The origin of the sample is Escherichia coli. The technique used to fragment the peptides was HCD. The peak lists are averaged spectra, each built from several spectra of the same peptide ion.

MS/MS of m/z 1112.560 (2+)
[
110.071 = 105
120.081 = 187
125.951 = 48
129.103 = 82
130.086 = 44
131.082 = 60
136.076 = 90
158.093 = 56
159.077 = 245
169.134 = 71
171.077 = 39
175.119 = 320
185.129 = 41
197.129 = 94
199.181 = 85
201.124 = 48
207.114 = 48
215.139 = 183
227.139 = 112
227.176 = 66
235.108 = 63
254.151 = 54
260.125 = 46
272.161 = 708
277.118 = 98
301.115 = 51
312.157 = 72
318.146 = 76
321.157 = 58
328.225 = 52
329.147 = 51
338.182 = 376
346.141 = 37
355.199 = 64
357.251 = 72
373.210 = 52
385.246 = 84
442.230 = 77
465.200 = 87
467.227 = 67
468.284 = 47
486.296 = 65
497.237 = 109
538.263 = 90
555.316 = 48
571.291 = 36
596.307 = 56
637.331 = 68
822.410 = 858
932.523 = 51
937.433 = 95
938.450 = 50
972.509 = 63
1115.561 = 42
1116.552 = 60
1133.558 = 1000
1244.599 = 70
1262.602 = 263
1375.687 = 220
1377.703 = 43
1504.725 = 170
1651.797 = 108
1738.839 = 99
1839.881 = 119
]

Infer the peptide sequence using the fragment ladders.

A neutral mass of 2223.105 Da follows from the precursor at m/z 1112.560 with charge 2+.

We read the y series from the C-terminus, starting from water plus a proton (19.018):
y1 175.119: +156.101 = R
y2 338.182: +163.063 = Y
y3 467.227: +129.045 = E
y4 538.263: +71.036 = A
y5 637.331: +99.068 = V
y ion 822.410: +185.079 = a gap that may be A + N, or G + Q (this step gives no order)
y ion 937.433: +115.023 = D
y ion 1133.558: +196.125 = a gap that may be P + V (this step gives no order)
y ion 1262.602: +129.044 = E
y ion 1375.687: +113.085 = L/I
y ion 1504.725: +129.038 = E
y ion 1651.797: +147.072 = F
y ion 1738.839: +87.042 = S
y ion 1839.881: +101.042 = T
Remaining mass between the last y ion and MH+: 384.23 = residues not identified by this step

From a start of one proton (1.007), the b ions read from the N-terminal end:
b2 159.077: +158.070 = a gap that may be A + S, or G + T (this step gives no order)
b3 272.161: +113.084 = L/I
b4 385.246: +113.085 = L/I
b5 486.296: +101.050 = T

Result: <gap 158.070>LLTSFELE<gap 196.125>D<gap 185.079>VAEYR, incomplete where a mass is shown. L is written for L/I.

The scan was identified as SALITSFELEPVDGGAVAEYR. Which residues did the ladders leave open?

SA weighs 158.069, for the gap of 158.070.
PV weighs 196.121, for the gap of 196.125.
GGA weighs 185.080, for the gap of 185.079.
Calculated mass 2223.106 Da; observed 2223.105 Da.

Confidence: 0.99
Ion assignments:
y11: 1133.558
y8: 822.410
b3: 272.161
y2: 338.182
y1: 175.119
y12: 1262.602
b2: 159.077
y13: 1375.687
F immonium: 120.081
internal IT: 215.139
y14: 1504.725
y17: 1839.881
internal PVDGGA: 497.237
y15: 1651.797
y16: 1738.839
internal FE: 277.118
y9: 937.433
internal PV: 197.129
Y immonium: 136.076
y4: 538.263
internal TSFE: 465.200
internal LI-CO: 199.181
b4: 385.246
internal PVD: 312.157
a4: 357.251
internal PV-CO: 169.134
y12-H2O: 1244.599
y5: 637.331
y3: 467.227
internal LI: 227.176
b5: 486.296
internal SF: 235.108
a2: 131.082
y2-NH3: 321.157
y1-NH3: 158.093
b3-H2O: 254.151
internal LIT: 328.225
internal VDGG: 329.147
internal DGGA: 301.115
y9 isotope: 938.450
b6-H2O: 555.316
internal SF-CO: 207.114
b5-H2O: 468.284
internal AL: 185.129